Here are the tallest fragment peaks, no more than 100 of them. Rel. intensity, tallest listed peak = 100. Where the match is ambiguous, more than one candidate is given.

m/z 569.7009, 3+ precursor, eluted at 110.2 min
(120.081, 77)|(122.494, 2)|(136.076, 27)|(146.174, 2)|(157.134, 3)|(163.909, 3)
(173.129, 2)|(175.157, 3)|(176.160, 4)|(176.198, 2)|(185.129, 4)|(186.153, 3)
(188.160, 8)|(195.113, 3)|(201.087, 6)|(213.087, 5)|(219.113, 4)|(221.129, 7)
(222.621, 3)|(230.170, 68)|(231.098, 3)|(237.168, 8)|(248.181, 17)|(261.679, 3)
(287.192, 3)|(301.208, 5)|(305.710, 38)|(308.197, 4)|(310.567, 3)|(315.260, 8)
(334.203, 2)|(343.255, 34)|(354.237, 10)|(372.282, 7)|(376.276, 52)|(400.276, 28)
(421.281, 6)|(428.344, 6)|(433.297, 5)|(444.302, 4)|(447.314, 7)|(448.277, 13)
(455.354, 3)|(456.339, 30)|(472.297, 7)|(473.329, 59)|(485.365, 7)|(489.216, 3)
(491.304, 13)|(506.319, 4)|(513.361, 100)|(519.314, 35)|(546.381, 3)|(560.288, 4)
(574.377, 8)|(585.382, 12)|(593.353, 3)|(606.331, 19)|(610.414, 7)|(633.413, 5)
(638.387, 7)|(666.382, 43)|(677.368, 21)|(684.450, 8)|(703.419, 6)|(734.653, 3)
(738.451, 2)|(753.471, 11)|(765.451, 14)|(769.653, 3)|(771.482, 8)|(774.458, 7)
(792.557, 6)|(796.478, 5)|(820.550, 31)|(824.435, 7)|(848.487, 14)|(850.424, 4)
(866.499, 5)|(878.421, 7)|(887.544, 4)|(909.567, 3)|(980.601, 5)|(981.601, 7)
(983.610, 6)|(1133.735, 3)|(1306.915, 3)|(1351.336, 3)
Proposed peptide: [TMT6plex]-GIIPPILAETPK[TMT6plex] (99%)
Molecular formula: C75[13C]8H141N15[15N]2O20 | Calculated monoisotopic mass: 1706.0748 Da | Bond coverage: 10 of 11 | From protein: Mitochondrial 2-oxodicarboxylate carrier (Slc25a21, Q8BZ09) | Protein's organism: Mus musculus | Neutral mass: 1706.081 Da | Residues whose order the peaks leave open: P5-I6
Ions assigned:
- b3, 513.36
- intact tag, 230.17
- y2, 473.33
- y1, 376.28
- b6, 820.55
- b2, 400.28
- y2²⁺, 237.17
- y3, 574.38
- y5, 774.46
- b4, 610.41
- a3, 485.37
- a2, 372.28
- a6, 792.56
- internal IIPP, 421.28
- y4, 703.42
- y6, 887.54
- internal IPP, 308.20
- b1, 287.19

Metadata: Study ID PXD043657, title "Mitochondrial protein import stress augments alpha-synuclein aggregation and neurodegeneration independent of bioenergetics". Taxon: Mus musculus. Proteins were subjected to digestion with trypsin. Measured on Orbitrap Fusion Lumos.